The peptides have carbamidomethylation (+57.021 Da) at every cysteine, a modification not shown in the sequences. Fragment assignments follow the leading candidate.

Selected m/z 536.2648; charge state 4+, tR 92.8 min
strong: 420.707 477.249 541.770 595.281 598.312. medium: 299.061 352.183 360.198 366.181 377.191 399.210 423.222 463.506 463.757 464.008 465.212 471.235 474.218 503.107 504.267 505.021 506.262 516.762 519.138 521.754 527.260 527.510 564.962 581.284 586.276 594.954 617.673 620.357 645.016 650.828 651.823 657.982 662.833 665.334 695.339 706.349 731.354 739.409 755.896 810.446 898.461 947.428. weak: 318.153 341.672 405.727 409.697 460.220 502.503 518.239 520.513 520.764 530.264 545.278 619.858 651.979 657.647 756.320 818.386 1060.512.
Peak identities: 360.20: y3 +ANR, 545.28: y5 +NA, 341.67: y6++ +H, 377.19: y7++ +A, 420.71: y8++ +S, 477.25: y9++ +L, 541.77: y10++ +E, 598.31: y11++ +L, 399.21: y11+++, 662.83: y12++ +E, 706.35: y13++ +S, 471.24: y13+++, 657.98: y17+++, 731.35: b6, 366.18: b6++, 818.39: b7 +S, 409.70: b7++, 947.43: b8 +E, 474.22: b8++, 1060.51: b9 +L, 595.28: b10++ +E, 651.82: b11++ +L, 695.34: b12++ +S, 594.95: b16+++, 465.21: b8-H2O++, 521.75: b9-H2O++, 586.28: b10-H2O++
Peptide matches:
1. GLM(ox)HLYSELELSAHNAANR (99%)
Modifications: oxidation on M3
Monoisotopic mass: 2141.0324 Da
Precursor error: -1.1 ppm
Cleavages seen: 11 of 18
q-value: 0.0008
Protein: Amyloid beta precursor protein binding family B member 1 (Apbb1, Q9QXJ1)
Taxon: Mus musculus
Order not fixed by the main ion series: G1-L2, M3-Y6, N15-A16, A17-R19

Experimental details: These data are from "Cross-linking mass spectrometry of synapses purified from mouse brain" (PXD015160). Species of origin: Mus musculus. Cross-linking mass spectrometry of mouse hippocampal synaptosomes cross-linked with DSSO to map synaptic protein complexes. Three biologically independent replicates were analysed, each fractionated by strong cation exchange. Sample conditions: material: hippocampal synaptosomes; treatment: DSSO cross-linking. Proteins were proteolysed with trypsin. Acquisition details: instrument LTQ Orbitrap, fragmentation CID.